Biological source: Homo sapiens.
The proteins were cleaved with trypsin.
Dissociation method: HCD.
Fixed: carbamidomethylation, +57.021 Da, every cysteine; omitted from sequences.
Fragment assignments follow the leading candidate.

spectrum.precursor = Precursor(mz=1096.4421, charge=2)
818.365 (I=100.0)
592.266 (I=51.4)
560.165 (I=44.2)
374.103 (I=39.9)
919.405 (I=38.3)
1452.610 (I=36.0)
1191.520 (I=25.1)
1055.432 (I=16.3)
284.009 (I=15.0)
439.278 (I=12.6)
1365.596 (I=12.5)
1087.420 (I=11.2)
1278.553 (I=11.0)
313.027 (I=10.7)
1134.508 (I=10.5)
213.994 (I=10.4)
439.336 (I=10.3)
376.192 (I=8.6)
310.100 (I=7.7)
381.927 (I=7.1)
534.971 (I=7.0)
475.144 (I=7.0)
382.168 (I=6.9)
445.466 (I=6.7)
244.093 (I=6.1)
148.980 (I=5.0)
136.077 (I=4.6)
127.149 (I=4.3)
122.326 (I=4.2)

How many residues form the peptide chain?
Peptide length = 20 residues.

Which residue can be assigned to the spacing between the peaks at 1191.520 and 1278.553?
Gap of 87.033 observed, consistent with residue mass 87.032 for serine (S).

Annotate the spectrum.
376.192 y3 +NSR
592.266 y5 +SE
818.365 y7 +PE
919.405 y8 +T
1134.508 y10 +SQ
1191.520 y11 +G
1278.553 y12 +S
1365.596 y13 +S
1452.610 y14 +S
244.093 b2 +QD
374.103 b3-NH3
560.165 b5-NH3
1087.420 parent-H2O++
136.077 immonium Y

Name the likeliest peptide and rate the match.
{"QDM(+15.99)EGYSSSGSQTPESENSR": "99%"}

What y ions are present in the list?
y3, y5, y7, y8, y10, y11, y12, y13 and y14.

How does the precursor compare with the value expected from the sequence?
The calculated value is m/z 1096.4377, and the resulting error is +4.1 ppm.